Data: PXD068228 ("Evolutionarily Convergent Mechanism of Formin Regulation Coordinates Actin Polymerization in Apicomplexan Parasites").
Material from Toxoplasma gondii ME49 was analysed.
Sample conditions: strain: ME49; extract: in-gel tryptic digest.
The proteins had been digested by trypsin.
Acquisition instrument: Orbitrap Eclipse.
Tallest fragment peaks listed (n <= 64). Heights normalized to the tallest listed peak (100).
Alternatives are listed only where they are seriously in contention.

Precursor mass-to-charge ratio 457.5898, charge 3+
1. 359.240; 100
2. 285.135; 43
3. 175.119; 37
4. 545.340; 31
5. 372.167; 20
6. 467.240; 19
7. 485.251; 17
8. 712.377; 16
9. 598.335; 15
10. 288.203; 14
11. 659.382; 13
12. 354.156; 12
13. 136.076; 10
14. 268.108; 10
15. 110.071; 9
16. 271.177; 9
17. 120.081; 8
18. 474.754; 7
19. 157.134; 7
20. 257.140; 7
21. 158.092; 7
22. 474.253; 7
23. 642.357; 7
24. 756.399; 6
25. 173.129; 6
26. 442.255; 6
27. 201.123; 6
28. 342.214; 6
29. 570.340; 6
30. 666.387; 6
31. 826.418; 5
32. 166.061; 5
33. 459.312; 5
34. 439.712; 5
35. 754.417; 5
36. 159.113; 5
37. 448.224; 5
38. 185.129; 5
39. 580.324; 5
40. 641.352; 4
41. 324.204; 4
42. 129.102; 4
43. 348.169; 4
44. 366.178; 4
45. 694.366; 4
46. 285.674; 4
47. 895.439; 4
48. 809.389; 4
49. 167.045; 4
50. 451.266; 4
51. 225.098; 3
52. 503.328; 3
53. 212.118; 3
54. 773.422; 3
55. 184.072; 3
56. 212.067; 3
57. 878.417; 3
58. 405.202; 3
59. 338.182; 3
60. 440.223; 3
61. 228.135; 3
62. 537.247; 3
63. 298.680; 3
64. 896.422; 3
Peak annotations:
175.12,y1 +R
288.20,y2 +L
359.24,y3 +A
545.34,y5 +SV
659.38,y6 +N
773.42,y7 +N
285.14,b2 +FH
372.17,b3 +S
485.25,b4 +L
598.34,b5 +L
712.38,b6 +N
826.42,b7 +N
158.09,y1-17
271.18,y2-17
342.21,y3-17
642.36,y6-17
756.40,y7-17
354.16,b3-18
467.24,b4-18
580.32,b5-18
694.37,b6-18
809.39,b7-17
405.20,b7-17^2
895.44,b8-18
896.42,b8-17
448.22,b8-18^2
257.14,a2
570.34,a5
157.13,AL-28 internal
173.13,SL-28 internal
185.13,AL internal
201.12,SL internal
225.10,HS internal
228.14,LN internal
338.18,HSL internal
451.27,HSLL internal
110.07,imm. H
120.08,imm. F
Likeliest peptide: FHSLLNNSVALR
How sure: near certain
Modified residues: none
Chemical formula: C61H99N19O17
Monoisotopic mass: 1369.7466 Da
Precursor mass error: +0.7 ppm
Explained intensity: 79%
Taxon: Toxoplasma gondii
Precursor neutral mass: 1369.748 Da